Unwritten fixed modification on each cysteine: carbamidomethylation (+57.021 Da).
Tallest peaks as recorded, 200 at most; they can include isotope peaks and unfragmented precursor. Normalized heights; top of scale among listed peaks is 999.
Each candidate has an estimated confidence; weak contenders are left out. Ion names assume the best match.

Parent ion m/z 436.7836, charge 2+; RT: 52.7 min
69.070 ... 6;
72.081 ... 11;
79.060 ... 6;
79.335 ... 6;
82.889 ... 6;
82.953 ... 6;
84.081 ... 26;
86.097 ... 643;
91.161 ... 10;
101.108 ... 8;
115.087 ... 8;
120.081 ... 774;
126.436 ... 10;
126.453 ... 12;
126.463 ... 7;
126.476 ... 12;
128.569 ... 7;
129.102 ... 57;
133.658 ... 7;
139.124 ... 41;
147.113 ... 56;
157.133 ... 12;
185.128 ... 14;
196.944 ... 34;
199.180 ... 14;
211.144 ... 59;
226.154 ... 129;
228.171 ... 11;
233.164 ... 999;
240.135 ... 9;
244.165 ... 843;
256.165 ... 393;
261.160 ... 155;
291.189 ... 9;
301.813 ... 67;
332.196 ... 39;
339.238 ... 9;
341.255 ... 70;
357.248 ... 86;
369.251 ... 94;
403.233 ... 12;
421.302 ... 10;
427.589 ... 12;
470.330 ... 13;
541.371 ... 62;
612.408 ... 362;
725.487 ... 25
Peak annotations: 84.08 (Imm-K-NH3) | 86.10 (Imm-L/I) | 101.11 (Imm-K) | 120.08 (Imm-F) | 129.10 (y1-H2O) | 147.11 (y1) | 157.13 (internal IA-CO) | 185.13 (internal IA) | 211.14 (internal IP) | 226.15 (y2-H2O) | 233.16 (a2) | 244.17 (y2) | 256.17 (internal IAA) | 261.16 (b2) | 332.20 (b3) | 339.24 (y3-H2O) | 357.25 (y3) | 369.25 (internal IAAI) | 403.23 (b4) | 470.33 (y4) | 541.37 (y5) | 612.41 (y6) | 725.49 (y7)
Top hit: FIAAIIPK
Estimated probability: 99%
Molecular formula: C44H73N9O9
Calculated mass: 871.5531 Da
Error: -0.5 ppm
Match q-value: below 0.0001
Taxon: Sordaria macrospora
Order taken from the database: none

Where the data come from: Source species: Sordaria macrospora. Experimental condition: strain: R19027 (wild type); genotype: wild type; genome: PRJNA391581; material: mycelium; time: 7 days; medium: BMM liquid medium; method: trypsin digestion, pH 8. The protease here was trypsin.